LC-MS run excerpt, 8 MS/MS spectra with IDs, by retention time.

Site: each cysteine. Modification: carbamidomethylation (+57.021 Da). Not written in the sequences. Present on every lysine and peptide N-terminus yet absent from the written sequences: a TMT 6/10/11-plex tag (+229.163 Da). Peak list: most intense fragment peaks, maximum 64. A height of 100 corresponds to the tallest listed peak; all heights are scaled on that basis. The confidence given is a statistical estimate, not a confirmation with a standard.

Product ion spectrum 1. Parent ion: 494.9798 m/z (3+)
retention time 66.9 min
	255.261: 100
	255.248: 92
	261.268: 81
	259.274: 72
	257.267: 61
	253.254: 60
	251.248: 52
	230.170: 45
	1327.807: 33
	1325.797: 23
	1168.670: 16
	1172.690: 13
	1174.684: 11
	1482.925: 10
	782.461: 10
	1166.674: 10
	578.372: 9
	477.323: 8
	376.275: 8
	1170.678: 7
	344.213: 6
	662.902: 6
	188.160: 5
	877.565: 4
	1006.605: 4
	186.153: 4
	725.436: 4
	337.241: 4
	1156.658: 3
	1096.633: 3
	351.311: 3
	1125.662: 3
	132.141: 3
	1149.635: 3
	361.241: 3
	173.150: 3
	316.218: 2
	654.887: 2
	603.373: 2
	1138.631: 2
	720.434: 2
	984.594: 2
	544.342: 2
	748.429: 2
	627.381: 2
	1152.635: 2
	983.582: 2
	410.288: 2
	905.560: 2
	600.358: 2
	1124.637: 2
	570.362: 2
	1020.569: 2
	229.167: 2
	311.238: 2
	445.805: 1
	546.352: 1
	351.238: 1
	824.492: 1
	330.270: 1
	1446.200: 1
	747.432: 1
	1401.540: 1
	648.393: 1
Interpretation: NKGFTTK (90%)
Peaks accounted for: {"376.275": "y1", "477.323": "y2", "578.372": "y3", "725.436": "y4", "782.461": "y5", "570.362": "y6 2+", "344.213": "b1", "351.238": "b2 2+", "905.560": "b4", "1006.605": "b5", "316.218": "a1", "877.565": "a4", "1482.925": "p", "230.170": "cleaved tag"}

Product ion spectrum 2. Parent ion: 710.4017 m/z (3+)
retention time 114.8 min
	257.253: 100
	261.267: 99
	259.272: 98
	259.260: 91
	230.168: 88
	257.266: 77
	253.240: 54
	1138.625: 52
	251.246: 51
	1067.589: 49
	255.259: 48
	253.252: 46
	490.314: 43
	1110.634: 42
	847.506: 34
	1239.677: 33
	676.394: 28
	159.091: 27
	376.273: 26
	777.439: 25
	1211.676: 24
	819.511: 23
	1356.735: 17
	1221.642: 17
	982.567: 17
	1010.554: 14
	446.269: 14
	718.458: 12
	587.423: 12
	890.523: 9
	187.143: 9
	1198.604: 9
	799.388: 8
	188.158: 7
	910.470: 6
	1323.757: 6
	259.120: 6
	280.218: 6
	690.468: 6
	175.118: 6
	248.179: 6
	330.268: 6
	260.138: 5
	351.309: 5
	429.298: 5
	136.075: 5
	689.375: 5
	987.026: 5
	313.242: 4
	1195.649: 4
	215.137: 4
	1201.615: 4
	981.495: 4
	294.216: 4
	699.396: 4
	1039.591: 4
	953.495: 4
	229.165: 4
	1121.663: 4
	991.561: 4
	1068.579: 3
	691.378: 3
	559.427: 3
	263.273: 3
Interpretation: KMEYGATLTWNK (99%)
Peaks accounted for: {"376.273": "y1", "490.314": "y2", "676.394": "y3", "777.439": "y4", "890.523": "y5", "991.561": "y6", "587.423": "b1", "294.216": "b1 2+", "718.458": "b2", "847.506": "b3", "1067.589": "b5", "1138.625": "b6", "1239.677": "b7", "559.427": "a1", "690.468": "a2", "819.511": "a3", "1039.591": "a5", "1110.634": "a6", "1211.676": "a7", "136.075": "immonium Y", "159.091": "immonium W", "230.168": "cleaved tag"}

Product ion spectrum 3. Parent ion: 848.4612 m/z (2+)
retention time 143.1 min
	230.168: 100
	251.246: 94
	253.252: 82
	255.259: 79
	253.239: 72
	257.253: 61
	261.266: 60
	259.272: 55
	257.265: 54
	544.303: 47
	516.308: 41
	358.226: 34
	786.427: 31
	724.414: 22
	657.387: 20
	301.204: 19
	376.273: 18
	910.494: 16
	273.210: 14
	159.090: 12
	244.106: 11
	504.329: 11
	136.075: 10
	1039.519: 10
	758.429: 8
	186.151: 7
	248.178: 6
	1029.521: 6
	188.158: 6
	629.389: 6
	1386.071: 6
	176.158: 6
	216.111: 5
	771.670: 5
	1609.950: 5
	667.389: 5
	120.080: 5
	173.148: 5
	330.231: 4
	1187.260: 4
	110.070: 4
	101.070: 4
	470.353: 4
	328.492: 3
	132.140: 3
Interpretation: AGWIEWGYQK (99%)
Peaks accounted for: {"376.273": "y1", "504.329": "y2", "667.389": "y3", "724.414": "y4", "910.494": "y5", "1039.519": "y6", "301.204": "b1", "358.226": "b2", "544.303": "b3", "657.387": "b4", "786.427": "b5", "1029.521": "b7", "273.210": "a1", "330.231": "a2", "516.308": "a3", "629.389": "a4", "758.429": "a5", "101.070": "immonium Q", "136.075": "immonium Y", "159.090": "immonium W", "230.168": "cleaved tag"}

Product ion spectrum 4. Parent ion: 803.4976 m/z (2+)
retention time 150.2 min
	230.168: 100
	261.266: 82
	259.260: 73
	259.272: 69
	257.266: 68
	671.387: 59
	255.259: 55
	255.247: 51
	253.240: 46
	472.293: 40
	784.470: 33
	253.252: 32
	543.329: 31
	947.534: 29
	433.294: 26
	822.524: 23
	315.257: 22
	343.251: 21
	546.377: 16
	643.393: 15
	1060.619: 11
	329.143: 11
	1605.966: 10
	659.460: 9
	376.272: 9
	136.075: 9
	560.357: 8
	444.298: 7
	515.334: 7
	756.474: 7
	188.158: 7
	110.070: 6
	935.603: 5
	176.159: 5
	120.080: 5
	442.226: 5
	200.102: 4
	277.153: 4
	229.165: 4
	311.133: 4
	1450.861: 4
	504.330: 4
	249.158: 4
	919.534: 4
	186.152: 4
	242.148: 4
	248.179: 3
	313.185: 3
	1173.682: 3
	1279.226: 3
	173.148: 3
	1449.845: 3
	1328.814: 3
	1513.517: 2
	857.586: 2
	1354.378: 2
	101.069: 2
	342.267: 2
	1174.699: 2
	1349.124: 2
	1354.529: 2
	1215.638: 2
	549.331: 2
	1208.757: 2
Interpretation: IEAQIYLLGK (99%)
Peaks accounted for: {"376.272": "y1", "433.294": "y2", "546.377": "y3", "659.460": "y4", "822.524": "y5", "935.603": "y6", "343.251": "b1", "472.293": "b2", "543.329": "b3", "671.387": "b4", "784.470": "b5", "947.534": "b6", "1060.619": "b7", "315.257": "a1", "444.298": "a2", "515.334": "a3", "643.393": "a4", "756.474": "a5", "919.534": "a6", "311.133": "EAQ-H2O internal", "313.185": "AQI internal", "329.143": "EAQ internal", "442.226": "EAQI internal", "101.069": "immonium Q", "136.075": "immonium Y", "230.168": "cleaved tag"}

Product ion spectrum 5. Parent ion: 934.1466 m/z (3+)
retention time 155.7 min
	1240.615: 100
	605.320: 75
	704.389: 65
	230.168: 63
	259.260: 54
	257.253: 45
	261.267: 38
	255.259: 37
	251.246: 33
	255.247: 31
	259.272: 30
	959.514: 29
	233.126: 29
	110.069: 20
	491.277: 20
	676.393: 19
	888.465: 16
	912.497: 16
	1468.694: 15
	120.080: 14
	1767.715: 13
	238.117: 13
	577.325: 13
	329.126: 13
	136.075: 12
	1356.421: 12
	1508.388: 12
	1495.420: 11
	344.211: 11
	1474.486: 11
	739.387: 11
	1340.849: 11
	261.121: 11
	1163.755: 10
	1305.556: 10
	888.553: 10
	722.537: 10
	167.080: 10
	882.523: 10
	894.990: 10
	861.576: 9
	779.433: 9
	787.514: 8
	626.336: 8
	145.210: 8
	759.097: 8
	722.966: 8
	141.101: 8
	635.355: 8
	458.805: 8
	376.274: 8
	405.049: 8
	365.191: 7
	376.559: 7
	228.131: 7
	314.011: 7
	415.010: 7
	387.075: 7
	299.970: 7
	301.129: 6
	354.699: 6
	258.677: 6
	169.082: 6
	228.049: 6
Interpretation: NFNVPSAPYILDPACPYHNLIR (90%)
Peaks accounted for: {"912.497": "y7", "1240.615": "y10", "344.211": "b1", "491.277": "b2", "605.320": "b3", "704.389": "b4", "888.465": "b6", "959.514": "b7", "635.355": "y5-NH3", "577.325": "a3", "676.393": "a4", "329.126": "PAC internal", "365.191": "HNL internal", "110.069": "immonium H", "120.080": "immonium F", "136.075": "immonium Y", "230.168": "cleaved tag"}

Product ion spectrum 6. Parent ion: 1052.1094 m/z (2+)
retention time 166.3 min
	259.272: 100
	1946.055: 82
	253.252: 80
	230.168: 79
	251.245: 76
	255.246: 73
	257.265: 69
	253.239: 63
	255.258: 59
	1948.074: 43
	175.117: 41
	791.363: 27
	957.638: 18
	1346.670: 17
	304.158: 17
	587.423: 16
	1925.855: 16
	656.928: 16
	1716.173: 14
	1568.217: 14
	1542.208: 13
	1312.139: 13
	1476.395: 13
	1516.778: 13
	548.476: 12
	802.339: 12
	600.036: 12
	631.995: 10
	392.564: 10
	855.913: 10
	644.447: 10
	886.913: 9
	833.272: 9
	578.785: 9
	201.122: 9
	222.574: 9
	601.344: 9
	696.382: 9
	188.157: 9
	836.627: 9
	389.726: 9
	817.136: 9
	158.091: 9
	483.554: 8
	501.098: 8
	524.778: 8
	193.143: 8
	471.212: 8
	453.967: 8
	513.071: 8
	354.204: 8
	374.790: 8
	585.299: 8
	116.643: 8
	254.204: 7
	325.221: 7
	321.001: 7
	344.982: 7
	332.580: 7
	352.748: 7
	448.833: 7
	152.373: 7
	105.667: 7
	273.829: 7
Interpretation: KGILSLLEMNLEER (90%)
Peaks accounted for: {"175.117": "y1", "304.158": "y2", "791.363": "y6", "1516.778": "y13", "587.423": "b1", "644.447": "b2", "957.638": "b5", "656.928": "b8 2+", "158.091": "y1-NH3", "230.168": "cleaved tag"}

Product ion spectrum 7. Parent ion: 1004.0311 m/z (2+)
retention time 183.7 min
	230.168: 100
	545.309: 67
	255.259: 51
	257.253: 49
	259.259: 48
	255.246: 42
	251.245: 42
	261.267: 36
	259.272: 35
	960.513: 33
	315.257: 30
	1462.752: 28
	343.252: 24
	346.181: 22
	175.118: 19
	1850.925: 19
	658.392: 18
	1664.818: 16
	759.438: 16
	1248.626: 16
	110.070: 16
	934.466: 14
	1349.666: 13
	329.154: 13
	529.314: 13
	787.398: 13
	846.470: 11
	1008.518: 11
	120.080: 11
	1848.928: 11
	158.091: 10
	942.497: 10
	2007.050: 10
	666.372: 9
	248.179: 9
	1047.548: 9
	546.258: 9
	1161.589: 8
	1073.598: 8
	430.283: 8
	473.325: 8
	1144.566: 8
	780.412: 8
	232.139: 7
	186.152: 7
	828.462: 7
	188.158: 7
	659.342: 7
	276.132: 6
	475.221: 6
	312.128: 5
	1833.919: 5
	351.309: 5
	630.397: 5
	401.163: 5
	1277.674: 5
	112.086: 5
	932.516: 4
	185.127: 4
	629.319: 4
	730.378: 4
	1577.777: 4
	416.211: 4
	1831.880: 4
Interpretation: LSDLTSNLFGALAENGR (99%)
Peaks accounted for: {"175.118": "y1", "232.139": "y2", "346.181": "y3", "475.221": "y4", "546.258": "y5", "659.342": "y6", "730.378": "y7", "787.398": "y8", "934.466": "y9", "1047.548": "y10", "1161.589": "y11", "1248.626": "y12", "1349.666": "y13", "1462.752": "y14", "1577.777": "y15", "1664.818": "y16", "343.252": "b1", "430.283": "b2", "545.309": "b3", "658.392": "b4", "759.438": "b5", "846.470": "b6", "960.513": "b7", "1073.598": "b8", "1277.674": "b10", "158.091": "y1-NH3", "329.154": "y3-NH3", "1144.566": "y11-NH3", "828.462": "b6-H2O", "942.497": "b7-H2O", "315.257": "a1", "630.397": "a4", "932.516": "a7", "2007.050": "p", "185.127": "AL internal", "276.132": "FGA internal", "416.211": "LTSN internal", "112.086": "immonium R-NH3", "120.080": "immonium F", "230.168": "cleaved tag"}

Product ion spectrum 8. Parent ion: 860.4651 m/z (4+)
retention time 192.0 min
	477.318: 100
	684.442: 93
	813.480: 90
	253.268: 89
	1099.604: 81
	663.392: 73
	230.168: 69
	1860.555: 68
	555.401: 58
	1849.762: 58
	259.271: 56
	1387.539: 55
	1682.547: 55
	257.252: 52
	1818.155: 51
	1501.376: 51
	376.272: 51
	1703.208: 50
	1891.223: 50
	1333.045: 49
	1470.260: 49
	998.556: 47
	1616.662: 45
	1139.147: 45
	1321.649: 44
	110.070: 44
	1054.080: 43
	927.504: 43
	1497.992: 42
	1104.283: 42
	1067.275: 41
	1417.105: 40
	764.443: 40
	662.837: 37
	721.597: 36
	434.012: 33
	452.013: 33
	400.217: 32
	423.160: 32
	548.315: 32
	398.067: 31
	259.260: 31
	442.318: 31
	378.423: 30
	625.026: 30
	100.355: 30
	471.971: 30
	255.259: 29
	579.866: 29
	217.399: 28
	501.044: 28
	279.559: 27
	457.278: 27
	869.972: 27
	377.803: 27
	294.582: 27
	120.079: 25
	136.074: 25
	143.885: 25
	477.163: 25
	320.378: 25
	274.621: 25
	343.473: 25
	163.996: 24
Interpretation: IVIEEGQTITATCLAQGSPSIIYTWTK (90%)
Peaks accounted for: {"376.272": "y1", "477.318": "y2", "663.392": "y3", "764.443": "y4", "927.504": "y5", "442.318": "b2", "555.401": "b3", "684.442": "b4", "813.480": "b5", "998.556": "b7", "1099.604": "b8", "400.217": "GQTI internal", "136.074": "immonium Y", "230.168": "cleaved tag"}

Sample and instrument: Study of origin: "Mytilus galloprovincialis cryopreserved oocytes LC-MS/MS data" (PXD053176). Taxonomy: Mytilus galloprovincialis. Experimental condition: material: oocytes; multiplexed conditions: seawater control, DMSO 1.5 M, ethylene glycol 1.5 M, each cryoprotectant with flash freezing or monitored slow freezing; fraction: 7. The peptides result from digestion with trypsin. The mass spectrometer was LTQ Orbitrap Elite.